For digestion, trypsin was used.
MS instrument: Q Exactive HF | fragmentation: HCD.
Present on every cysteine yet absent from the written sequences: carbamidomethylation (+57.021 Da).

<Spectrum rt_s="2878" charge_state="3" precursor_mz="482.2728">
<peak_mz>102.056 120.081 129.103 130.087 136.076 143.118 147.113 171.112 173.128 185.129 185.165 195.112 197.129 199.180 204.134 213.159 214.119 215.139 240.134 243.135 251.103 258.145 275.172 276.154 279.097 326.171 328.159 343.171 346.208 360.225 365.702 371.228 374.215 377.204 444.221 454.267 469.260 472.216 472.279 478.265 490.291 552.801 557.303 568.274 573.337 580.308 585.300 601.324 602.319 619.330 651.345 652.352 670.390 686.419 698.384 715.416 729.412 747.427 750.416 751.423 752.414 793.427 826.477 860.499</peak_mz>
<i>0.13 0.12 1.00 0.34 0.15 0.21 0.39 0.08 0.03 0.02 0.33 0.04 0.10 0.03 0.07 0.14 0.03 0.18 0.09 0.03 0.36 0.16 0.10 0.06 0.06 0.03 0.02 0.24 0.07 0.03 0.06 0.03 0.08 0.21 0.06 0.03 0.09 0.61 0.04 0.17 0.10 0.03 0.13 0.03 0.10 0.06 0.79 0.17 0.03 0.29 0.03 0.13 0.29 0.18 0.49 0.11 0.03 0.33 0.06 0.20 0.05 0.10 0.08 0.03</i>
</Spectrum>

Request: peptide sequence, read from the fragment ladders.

Precursor neutral mass is 1443.797 Da (m/z 482.2728, charge state 3+).

With water plus a proton (19.018) as the starting point, the y ladder from the C-terminus reads:
y1 147.113: +128.095 = K
y2 276.154: +129.041 = E
y3 377.204: +101.050 = T
y4 490.291: +113.087 = L/I
y5 619.330: +129.039 = E
y6 747.427: +128.097 = K
Delta mass, final y ion to intact peptide (MH+): 697.38 = a gap, left open

b ladder (N-terminus first), start = proton (1.007):
b? 343.171: +342.164 = possibly R + W (order not shown)
b? 472.216: +129.045 = E
b? 585.300: +113.084 = L/I
b? 698.384: +113.084 = L/I
b? 826.477: +128.093 = K

Together the steps give [342.164 Da]ELLKELTEK, with each open stretch written as its mass. I and L are not distinguished.

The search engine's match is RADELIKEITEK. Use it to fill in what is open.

The gap of 342.164 is RAD, calculated 342.165.
Whole peptide: calculated 1443.793 Da, measured 1443.797.

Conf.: confident
Ion assignments: E immonium (102.06); y(1)-H2O (129.10); y(1)-NH3 (130.09); y(1) (147.11); internal IT-H2O (197.13); internal IT (215.14); internal EL (243.14); y(2)-H2O (258.15); y(2) (276.15); b(3) (343.17); y(6)-NH3++ (365.70); internal IKE (371.23); y(6)++ (374.22); y(3) (377.20); a(4) (444.22); b(8)-H2O++ (469.26); b(4) (472.22); y(4)-H2O (472.28); b(8)++ (478.27); y(4) (490.29); a(5) (557.30); b(5)-NH3 (568.27); b(5) (585.30); y(5)-H2O (601.32); y(5) (619.33); a(6) (670.39); b(6) (698.38); y(6)-H2O (729.41); y(6) (747.43); b(7) (826.48)